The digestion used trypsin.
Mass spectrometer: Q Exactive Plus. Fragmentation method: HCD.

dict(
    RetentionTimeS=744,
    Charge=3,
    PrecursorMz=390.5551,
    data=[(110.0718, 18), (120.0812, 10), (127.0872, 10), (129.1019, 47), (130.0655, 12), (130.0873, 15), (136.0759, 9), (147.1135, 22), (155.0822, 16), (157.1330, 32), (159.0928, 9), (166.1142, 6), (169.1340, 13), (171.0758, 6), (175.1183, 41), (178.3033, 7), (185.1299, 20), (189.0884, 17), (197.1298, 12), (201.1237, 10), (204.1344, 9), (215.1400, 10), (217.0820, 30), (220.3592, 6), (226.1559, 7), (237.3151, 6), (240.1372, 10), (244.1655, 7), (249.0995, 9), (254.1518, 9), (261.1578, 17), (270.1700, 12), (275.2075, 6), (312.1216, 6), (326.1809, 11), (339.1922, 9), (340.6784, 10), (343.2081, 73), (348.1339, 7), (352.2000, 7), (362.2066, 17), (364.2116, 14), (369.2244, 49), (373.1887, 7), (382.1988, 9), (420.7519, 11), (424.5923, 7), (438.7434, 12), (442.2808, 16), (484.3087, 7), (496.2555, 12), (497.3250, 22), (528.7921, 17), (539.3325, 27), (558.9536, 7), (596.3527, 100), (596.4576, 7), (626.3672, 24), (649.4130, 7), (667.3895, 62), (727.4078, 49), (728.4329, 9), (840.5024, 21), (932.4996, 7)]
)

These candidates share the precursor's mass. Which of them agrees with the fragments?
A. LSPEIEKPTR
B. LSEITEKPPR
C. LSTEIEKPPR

Answer: B

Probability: 0.99
Ions assigned:
- y1, 175.1183
- b2, 201.1237
- y3-NH3, 352.2000
- y6 2+, 364.2116
- y3, 369.2244
- y7 2+, 420.7519
- y4, 497.3250
- y9 2+, 528.7921
- y5, 626.3672
- y6, 727.4078
- y7, 840.5024